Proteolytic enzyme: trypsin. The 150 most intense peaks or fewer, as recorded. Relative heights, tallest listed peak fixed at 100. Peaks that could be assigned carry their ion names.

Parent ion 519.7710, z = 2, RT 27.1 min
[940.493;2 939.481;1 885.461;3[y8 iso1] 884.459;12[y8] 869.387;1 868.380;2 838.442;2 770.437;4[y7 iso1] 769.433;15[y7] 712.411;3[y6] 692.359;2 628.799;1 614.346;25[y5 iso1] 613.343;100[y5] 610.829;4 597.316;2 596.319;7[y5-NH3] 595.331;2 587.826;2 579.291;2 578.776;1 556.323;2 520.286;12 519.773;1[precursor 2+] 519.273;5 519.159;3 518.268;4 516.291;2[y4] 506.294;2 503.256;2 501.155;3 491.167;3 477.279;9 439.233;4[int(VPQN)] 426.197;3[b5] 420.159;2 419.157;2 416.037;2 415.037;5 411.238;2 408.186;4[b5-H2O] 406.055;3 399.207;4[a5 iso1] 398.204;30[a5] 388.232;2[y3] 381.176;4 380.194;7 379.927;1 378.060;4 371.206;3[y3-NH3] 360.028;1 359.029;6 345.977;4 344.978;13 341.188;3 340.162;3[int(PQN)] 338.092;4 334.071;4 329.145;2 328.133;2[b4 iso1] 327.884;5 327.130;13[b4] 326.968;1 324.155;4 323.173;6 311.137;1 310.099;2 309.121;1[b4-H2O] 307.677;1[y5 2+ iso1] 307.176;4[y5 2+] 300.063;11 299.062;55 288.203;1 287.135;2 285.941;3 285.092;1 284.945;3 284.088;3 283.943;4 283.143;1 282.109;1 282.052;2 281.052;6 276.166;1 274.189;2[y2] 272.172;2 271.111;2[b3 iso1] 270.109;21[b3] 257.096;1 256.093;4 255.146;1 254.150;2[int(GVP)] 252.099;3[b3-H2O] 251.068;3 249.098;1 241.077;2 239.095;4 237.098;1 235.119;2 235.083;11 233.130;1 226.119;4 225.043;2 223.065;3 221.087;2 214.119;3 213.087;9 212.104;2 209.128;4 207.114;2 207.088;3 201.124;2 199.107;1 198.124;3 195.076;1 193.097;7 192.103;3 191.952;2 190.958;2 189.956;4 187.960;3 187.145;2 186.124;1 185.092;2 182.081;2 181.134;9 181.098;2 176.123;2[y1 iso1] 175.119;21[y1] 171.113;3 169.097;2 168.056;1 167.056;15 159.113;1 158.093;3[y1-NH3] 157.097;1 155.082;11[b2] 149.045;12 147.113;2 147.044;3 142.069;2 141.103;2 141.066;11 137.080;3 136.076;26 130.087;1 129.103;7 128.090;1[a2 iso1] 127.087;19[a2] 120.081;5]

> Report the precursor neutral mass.
Evaluating 2 × (m/z − 1.00728) gives 1037.527 Da.

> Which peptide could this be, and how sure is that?
GPDGVPQNVR (prob. 0.99)

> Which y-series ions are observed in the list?
y1, y2, y3, y4, y5, y6, y7 and y8.

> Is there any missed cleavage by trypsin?
There are none.